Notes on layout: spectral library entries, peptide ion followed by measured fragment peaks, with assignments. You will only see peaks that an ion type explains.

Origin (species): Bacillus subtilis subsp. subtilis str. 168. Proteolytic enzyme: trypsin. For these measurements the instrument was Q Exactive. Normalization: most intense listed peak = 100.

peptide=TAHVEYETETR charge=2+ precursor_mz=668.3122
110.072;100% [imm H]
175.119;9% [y1]
209.140;29% [int. HV-28]
237.134;31% [int. HV]
276.168;24% [y2]
310.151;98% [b3]
506.257;12% [y4]
927.405;76% [y7]
1026.473;71% [y8]
1163.527;61% [y9]
Reliability: 99%

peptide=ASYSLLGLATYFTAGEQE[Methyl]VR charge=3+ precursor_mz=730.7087
101.072;3% [imm Q]
102.055;3% [imm E]
120.081;49% [imm F]
131.082;5% [a2]
136.076;100% [imm Y]
143.118;8% [int. LG-28]
145.097;9% [int. AT-28]
159.077;11% [b2]
171.113;8% [int. LG]
173.092;7% [int. AT]
173.128;3% [int. SL-28]
175.119;25% [y1]
187.072;3% [int. GE]
201.124;4% [int. SL]
223.108;5% [int. SY-28]
233.093;4% [int. SY-18]
237.123;11% [int. TY-28]
242.150;8% [int. GLA]
251.103;7% [int. SY]
265.118;5% [int. TY]
274.187;8% [y2]
284.198;4% [int. LLG]
304.129;11% [b3-18]
343.198;5% [int. GLAT]
391.160;9% [b4-18]
409.171;5% [b4]
417.249;8% [y3]
494.264;3% [a5]
504.247;8% [b5-18]
522.251;3% [b5]
528.278;3% [y4-17]
545.303;25% [y4]
617.331;4% [b6-18]
635.334;6% [b6]
674.349;16% [y5]
692.358;3% [b7]
802.408;52% [y7]
903.454;62% [y8]
959.513;4% [b10-18]
1032.513;10% [y9-18]
1050.525;47% [y9]
1213.584;14% [y10]
1314.640;6% [y11]
Reliability: 90%